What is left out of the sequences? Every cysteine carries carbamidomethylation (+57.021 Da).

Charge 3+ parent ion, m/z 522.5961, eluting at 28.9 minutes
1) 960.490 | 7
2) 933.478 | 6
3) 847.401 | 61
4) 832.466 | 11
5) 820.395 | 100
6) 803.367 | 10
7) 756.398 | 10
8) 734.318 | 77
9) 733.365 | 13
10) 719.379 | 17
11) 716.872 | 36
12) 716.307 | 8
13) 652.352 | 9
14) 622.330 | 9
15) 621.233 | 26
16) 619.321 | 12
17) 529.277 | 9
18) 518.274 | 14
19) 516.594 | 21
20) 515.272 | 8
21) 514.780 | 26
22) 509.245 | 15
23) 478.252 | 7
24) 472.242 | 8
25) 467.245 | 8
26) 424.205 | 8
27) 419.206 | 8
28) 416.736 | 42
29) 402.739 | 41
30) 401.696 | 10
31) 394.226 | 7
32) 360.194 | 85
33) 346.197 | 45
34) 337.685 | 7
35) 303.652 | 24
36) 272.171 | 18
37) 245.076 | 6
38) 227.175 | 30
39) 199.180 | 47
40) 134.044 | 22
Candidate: HKNEPLIIKDDED
Assignment confidence: 99%
Not ruled out: nothing close
PTMs: none | Formula: C67H108N18O25 | Calculated mass: 1564.7733 Da | Error: -4.4 ppm | Bond coverage: 7 of 12 | Neutral mass: 1564.766 Da
Interpreted peaks:
- 134.044: y1
- 199.180: int LI-CO
- 227.175: int LI
- 245.076: y2-H2O
- 303.652: b5++
- 360.194: b6++
- 416.736: b7++
- 424.205: y7++
- 472.242: int IKDD
- 509.245: b4
- 516.594: prec-H2O+++
- 529.277: y9++
- 621.233: y5
- 652.352: b11++
- 716.307: y6-H2O
- 716.872: b12++
- 719.379: b6
- 734.318: y6
- 832.466: b7
- 847.401: y7
- 960.490: y8

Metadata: Species sampled: Homo sapiens. Fragmented using HCD.